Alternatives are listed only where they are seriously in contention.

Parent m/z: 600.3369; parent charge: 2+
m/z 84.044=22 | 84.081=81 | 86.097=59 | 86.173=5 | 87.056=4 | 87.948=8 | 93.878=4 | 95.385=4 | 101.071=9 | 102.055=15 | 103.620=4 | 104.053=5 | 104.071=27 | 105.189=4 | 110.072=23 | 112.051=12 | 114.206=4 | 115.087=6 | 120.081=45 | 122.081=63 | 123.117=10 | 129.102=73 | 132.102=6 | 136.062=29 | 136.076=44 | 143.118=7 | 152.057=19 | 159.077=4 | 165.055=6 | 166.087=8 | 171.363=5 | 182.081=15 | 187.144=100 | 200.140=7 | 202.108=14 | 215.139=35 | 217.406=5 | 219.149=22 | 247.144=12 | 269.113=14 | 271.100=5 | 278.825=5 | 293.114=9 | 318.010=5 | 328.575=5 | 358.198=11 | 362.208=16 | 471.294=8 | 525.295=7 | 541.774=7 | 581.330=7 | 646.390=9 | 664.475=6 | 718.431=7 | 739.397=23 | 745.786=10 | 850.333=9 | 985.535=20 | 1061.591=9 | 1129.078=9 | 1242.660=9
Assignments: 84.08: immonium K-NH3, 86.10: immonium L/I, 120.08: immonium F, 136.08: immonium Y, 182.08: y1, 187.14: a2, 215.14: b2, 269.11: y2, 362.21: b3, 581.33: y5, 739.40: y7, 985.54: y9
Peptide candidates:
#1 TIFVSAKLASY (very high)
Chemical formula: C57H90N12O16 | Calculated monoisotopic mass: 1198.6598 Da | Precursor mass error: -0.4 ppm

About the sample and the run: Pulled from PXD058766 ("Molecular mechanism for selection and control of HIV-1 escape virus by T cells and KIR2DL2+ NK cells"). The study's record names Homo sapiens and Human immunodeficiency virus 1. Recorded for this sample: strain: CD4.221-C*12:02; material: B lymphoblastoid cells; treatment: HIV-1 NL4-3 PolV472A infection; genotype: virus Pol V472A mutant; time: 3 days post infection; extract: HLA class I peptides (W6/32 immunoprecipitation); fraction: odd fraction pool. No protease digestion was performed before the peptides were measured. Instrument used: Q Exactive HF.